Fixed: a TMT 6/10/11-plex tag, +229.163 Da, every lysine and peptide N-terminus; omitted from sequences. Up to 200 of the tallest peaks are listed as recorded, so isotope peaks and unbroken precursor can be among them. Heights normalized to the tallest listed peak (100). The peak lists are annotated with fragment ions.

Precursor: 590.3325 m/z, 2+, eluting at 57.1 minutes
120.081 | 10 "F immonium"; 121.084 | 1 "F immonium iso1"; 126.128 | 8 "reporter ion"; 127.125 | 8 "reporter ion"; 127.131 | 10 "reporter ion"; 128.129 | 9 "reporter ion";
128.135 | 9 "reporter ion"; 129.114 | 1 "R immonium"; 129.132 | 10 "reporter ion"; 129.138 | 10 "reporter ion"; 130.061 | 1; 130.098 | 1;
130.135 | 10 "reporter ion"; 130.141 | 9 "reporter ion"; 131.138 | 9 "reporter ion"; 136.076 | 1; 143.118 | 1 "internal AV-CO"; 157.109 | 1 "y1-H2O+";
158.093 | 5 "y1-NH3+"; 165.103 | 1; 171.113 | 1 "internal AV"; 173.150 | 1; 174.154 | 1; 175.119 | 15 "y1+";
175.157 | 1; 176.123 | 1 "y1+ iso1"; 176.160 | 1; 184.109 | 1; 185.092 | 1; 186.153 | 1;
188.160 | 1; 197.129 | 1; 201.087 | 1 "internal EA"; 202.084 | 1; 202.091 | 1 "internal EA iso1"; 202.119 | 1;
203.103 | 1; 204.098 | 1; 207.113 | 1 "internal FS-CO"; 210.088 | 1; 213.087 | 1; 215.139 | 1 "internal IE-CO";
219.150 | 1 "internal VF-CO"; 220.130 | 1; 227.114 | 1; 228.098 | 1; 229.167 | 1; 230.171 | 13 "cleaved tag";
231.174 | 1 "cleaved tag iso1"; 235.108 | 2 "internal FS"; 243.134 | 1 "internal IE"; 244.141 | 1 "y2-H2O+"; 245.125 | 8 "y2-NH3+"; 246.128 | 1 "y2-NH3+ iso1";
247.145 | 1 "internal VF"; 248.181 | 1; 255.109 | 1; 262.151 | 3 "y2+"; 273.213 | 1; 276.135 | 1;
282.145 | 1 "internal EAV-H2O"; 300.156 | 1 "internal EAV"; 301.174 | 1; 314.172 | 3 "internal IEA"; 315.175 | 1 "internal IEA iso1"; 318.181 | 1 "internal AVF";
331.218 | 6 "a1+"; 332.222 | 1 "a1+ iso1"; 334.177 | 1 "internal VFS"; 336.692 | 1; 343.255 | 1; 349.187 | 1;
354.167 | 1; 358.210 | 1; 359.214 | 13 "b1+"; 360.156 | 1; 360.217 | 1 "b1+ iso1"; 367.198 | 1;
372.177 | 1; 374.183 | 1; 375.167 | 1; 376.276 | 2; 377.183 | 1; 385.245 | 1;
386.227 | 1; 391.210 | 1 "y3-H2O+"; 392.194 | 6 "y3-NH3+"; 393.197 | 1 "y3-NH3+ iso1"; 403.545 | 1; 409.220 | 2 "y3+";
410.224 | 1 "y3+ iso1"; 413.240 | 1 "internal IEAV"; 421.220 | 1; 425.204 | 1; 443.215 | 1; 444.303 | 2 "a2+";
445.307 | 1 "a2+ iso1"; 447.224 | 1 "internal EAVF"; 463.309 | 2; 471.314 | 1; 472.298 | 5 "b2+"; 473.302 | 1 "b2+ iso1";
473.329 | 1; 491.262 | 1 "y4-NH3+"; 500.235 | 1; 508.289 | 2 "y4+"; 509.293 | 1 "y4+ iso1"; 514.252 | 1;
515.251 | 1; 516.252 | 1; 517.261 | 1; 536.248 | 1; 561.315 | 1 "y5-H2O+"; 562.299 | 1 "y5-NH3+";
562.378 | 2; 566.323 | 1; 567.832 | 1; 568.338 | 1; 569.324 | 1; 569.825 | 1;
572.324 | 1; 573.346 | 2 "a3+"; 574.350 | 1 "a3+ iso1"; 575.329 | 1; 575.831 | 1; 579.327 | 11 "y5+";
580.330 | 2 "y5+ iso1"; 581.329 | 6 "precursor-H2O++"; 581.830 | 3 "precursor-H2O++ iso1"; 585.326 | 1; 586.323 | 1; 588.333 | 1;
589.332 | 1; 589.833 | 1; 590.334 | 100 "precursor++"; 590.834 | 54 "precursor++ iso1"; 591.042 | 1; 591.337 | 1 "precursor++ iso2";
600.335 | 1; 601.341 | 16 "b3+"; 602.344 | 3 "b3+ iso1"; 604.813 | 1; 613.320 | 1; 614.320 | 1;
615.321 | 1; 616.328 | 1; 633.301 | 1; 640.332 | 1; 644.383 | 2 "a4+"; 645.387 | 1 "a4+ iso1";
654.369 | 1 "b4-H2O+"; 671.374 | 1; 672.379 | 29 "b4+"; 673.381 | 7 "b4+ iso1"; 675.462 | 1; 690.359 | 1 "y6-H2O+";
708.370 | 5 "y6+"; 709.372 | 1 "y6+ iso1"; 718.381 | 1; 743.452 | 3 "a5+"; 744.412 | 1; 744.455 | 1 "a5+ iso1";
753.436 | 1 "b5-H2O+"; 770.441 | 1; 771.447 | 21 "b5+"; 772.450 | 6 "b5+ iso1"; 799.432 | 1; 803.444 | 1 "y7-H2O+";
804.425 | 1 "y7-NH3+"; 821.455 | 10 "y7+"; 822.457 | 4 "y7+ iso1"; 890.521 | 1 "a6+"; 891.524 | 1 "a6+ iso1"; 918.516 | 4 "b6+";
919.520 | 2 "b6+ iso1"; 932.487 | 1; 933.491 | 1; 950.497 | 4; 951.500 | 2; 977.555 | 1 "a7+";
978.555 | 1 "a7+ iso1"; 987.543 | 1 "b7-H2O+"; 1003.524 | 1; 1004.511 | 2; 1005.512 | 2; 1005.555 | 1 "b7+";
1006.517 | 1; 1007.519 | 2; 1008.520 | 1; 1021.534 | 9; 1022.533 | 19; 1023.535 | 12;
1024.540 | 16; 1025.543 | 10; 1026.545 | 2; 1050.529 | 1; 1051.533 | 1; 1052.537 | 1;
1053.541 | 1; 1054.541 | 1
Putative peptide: EIEAVFSR - 99%
Modified residues: only the fixed ones
Intensity explained: 80%
Cleavages seen: 7 of 7
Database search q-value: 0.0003
Species: Drosophila melanogaster
Residues whose order the peaks leave open: none

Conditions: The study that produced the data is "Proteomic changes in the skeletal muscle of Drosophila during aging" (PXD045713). The sample analysed here came from Drosophila melanogaster. Sample conditions: run type: fraction series; strain: w1118; material: thorax (skeletal muscle), male; mixed conditions: age 1 week and 8 weeks; fraction: 15. Peptides were produced with trypsin as the protease. Precursors were fragmented using HCD; instrument: Orbitrap Fusion.